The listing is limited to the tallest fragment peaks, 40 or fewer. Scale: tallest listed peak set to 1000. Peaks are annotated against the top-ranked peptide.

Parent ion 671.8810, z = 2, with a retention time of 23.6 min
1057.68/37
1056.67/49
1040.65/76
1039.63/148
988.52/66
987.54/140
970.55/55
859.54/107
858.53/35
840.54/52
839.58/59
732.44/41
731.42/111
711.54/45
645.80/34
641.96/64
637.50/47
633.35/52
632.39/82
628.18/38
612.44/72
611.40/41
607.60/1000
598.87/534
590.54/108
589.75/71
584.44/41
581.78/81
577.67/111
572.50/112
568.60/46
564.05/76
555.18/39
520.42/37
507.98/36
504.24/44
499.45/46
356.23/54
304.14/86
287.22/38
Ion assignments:
m/z 304.14: y2
m/z 504.24: y4
m/z 632.39: y5
m/z 731.42: y6
m/z 859.54: y7
m/z 987.54: y8
m/z 572.50: y9++
m/z 356.23: b3
m/z 612.44: b5
m/z 711.54: b6
m/z 839.58: b7
m/z 1039.63: b9
m/z 287.22: y2-NH3
m/z 970.55: y8-NH3
m/z 584.44: a5
m/z 732.44: y6 isotope
m/z 988.52: y8 isotope
m/z 1040.65: b9 isotope
Leading candidate: AKRQKVQAERE, 0.99
Calculated monoisotopic mass: 1341.7477 Da
Error: -0.2 ppm
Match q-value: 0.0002
Protein: Heat shock protein homolog pss1 (pss1, O59838)
Location: 657-667
Taxon: Schizosaccharomyces pombe

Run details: Organism: Schizosaccharomyces pombe OY26. The digesting enzyme was Glu-C. Fragmentation: CID; instrument: LTQ Orbitrap Elite. Low-resolution MS/MS; allow 0.5 m/z on fragment masses.